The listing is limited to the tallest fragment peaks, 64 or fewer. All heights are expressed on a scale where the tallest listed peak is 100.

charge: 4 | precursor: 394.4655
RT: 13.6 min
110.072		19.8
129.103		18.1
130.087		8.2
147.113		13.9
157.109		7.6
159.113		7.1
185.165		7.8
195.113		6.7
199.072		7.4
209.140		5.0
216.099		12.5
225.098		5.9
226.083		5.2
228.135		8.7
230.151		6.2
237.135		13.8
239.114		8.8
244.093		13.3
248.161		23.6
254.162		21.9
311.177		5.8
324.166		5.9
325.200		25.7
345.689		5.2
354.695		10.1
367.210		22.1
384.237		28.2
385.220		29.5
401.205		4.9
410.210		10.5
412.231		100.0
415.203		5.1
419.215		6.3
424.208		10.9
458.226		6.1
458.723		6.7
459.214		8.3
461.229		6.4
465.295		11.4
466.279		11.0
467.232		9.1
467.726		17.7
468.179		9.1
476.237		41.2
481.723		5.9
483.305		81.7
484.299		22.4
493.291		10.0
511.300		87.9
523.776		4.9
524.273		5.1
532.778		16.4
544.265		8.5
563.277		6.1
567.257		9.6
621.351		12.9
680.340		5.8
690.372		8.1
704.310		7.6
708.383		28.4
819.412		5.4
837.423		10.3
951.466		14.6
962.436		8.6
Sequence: RPASVINESHVHTK (prob. 0.99)
Mods: none
Bonds covered: 11 of 13
Fragment ions:
| m/z | ion |
|---|---|
| 110.072 | imm. H |
| 129.103 | y1-18 |
| 130.087 | y1-17 |
| 147.113 | y1 |
| 216.099 | int(NE-28) |
| 225.098 | int(SH) |
| 226.083 | int(NE-18) |
| 228.135 | int(IN) |
| 230.151 | y2-18 |
| 237.135 | b2-17 |
| 239.114 | int(HT) |
| 244.093 | int(NE) |
| 248.161 | y2 |
| 254.162 | b2 |
| 311.177 | y5^2 |
| 324.166 | int(SHV) |
| 325.200 | b3 |
| 345.689 | y6-18^2 |
| 354.695 | y6^2 |
| 367.210 | y3-18 |
| 384.237 | a4 |
| 385.220 | y3 |
| 410.210 | y7-18^2 |
| 412.231 | b4 |
| 419.215 | y7^2 |
| 461.229 | int(SHVH) |
| 466.279 | y4-18 |
| 467.232 | y8-18^2 |
| 467.726 | y8-17^2 |
| 476.237 | y8^2 |
| 483.305 | a5 |
| 493.291 | b5-18 |
| 511.300 | b5 |
| 523.776 | y9-18^2 |
| 524.273 | y9-18^2 isotope |
| 532.778 | y9^2 |
| 621.351 | y5 |
| 690.372 | y6-18 |
| 708.383 | y6 |
| 819.412 | y7-18 |
| 837.423 | y7 |
| 951.466 | y8 |

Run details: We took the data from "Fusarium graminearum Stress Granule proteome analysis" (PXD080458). Biological source: Fusarium graminearum. Sample conditions: extract: stress granule-enriched fraction. The peptides result from digestion with trypsin. Analysis was carried out on Q Exactive.